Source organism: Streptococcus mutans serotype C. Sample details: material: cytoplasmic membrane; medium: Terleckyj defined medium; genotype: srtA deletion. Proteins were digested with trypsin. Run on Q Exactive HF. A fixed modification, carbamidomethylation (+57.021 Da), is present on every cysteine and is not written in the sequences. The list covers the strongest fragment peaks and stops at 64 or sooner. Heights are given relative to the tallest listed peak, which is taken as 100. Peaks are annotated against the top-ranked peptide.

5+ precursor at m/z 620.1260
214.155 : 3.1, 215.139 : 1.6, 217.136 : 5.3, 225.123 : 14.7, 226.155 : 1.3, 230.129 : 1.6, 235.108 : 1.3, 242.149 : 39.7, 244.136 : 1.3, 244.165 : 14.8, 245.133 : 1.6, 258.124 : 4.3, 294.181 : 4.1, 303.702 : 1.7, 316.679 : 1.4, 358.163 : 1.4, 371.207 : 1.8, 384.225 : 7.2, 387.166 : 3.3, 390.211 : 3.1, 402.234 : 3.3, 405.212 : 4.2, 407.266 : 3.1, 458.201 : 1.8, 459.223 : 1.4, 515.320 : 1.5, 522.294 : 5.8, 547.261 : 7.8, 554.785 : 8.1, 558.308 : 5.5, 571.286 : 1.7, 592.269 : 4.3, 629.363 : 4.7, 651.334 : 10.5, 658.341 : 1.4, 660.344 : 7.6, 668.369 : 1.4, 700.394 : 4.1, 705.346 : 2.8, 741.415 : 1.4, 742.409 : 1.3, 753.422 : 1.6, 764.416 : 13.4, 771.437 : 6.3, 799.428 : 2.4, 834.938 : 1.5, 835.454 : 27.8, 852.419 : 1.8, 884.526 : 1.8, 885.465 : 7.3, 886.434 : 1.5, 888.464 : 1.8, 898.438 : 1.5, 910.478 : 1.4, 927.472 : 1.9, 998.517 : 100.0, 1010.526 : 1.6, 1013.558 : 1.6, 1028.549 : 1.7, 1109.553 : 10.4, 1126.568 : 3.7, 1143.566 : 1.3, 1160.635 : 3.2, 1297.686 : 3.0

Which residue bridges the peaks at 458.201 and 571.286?
The two peaks differ by 113.085; this matches leucine or isoleucine (L/I), residue mass 113.084.

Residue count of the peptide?
Residue count: 29.

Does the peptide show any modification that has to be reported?
No, there is none to report.

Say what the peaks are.
244.165: y2 +PK
402.234: y4 +GT
515.320: y5 +I
629.363: y6 +N
700.394: y7 +A
771.437: y8 +A
884.526: y9 +L
1013.558: y10 +E
1160.635: y11 +F
1297.686: y12 +H
799.428: y15²⁺ +DGK
834.938: y16²⁺ +A
885.465: y17²⁺ +T
387.166: b3 +AEW
458.201: b4 +A
571.286: b5 +L
998.517: b9
226.155: y2-H2O
384.225: y4-H2O
753.422: y8-H2O
910.478: b8-NH3
1109.553: b10-H2O
230.129: internal WA-CO
258.124: internal WA
371.207: internal WAL

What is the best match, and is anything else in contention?
AEWALLKDAETVTADGKHFELAANIGTPK
Estimated probability: 99%
Close rivals: nothing close

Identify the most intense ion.
The peak at m/z 998.517 is the ion b9, which here means the first 9 residues (AEWALLKDA), charge 1+.